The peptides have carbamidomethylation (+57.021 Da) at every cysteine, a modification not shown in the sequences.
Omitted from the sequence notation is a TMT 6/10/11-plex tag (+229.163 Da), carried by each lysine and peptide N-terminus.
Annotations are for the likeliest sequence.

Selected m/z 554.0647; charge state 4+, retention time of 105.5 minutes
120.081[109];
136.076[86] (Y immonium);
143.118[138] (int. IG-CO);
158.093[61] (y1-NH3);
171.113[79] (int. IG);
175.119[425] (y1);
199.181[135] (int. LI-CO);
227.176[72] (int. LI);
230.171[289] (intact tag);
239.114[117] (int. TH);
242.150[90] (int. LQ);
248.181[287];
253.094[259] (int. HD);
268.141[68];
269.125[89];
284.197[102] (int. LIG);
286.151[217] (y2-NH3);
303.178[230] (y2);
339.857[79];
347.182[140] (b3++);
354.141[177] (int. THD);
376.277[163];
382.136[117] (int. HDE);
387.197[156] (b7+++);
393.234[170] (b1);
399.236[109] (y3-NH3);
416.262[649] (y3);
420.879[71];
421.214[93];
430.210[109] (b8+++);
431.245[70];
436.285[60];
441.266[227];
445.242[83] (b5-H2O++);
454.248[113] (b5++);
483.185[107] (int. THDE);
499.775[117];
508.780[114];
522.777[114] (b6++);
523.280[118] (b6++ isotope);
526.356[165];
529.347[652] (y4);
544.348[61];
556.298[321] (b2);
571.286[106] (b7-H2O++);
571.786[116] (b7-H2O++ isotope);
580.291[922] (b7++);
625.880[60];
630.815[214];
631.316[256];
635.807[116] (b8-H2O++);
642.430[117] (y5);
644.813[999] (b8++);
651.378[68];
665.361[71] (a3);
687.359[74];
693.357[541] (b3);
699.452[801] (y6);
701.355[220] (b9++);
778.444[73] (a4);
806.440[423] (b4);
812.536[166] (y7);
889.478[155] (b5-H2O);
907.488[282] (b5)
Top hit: YYHLTHDELIGLLLQR (0.99)
Modifications: only the fixed ones | Chemical formula: C100[13C]4H162N25[15N]O27 | Explained intensity: 81% | Bonds covered: 15 of 15 | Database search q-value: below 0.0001 | Protein: Rab11 family-interacting protein 5 (Rab11fip5, Q8R361) | Residues the ladder does not order: none

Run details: The sample was sourced from Mus musculus. Conditions of this sample: material: spinal cord, Triton X-100 insoluble fraction; extract: 0.5% Triton X-100 insoluble fraction. Digestion was done with trypsin. The instrument in this experiment was Orbitrap Fusion Lumos.